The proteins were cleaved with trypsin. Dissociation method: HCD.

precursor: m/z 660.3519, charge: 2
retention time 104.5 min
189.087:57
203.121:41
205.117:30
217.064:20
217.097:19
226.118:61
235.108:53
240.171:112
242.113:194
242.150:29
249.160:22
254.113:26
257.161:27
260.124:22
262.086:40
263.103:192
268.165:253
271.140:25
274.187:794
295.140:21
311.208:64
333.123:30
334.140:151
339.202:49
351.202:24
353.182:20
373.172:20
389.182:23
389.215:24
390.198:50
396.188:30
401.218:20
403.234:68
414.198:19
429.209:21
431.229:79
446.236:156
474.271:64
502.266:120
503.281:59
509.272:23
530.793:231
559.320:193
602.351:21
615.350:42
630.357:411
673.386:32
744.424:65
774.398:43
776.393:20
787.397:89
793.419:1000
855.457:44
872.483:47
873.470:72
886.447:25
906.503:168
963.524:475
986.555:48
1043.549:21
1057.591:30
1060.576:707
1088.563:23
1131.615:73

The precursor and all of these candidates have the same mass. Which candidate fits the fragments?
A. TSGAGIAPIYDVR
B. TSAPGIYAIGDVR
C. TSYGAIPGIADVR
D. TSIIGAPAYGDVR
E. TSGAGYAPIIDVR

B; TSAPGIYAIGDVR. Matched b and y ion counts: 4 for A, 14 for B, 5 for C, 5 for D and 4 for E.

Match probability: 99%
Assignments: b2 at 189.087, internal APG at 226.118, internal YA at 235.108, b3-H2O at 242.113, internal AIG at 242.150, y2-NH3 at 257.161, b3 at 260.124, internal PGI at 268.165, y2 at 274.187, internal APGI at 339.202, y3 at 389.215, b5-H2O at 396.188, b5 at 414.198, y4-NH3 at 429.209, internal PGIY at 431.229, y4 at 446.236, internal PGIYA at 502.266, b6-H2O at 509.272, y10++ at 530.793, y5 at 559.320, internal PGIYAI at 615.350, y6 at 630.357, y7-NH3 at 776.393, y7 at 793.419, y8 at 906.503, y9 at 963.524, y10-NH3 at 1043.549, y10 at 1060.576, y11 at 1131.615
Likely also present: FDAIQAAVINEK, 2+, precursor 659.85. Ions: b2 at 263.103, b3 at 334.140, y3 at 390.198, y4 at 503.281, y5 at 602.351, y6 at 673.386, y7 at 744.424, y8 at 872.483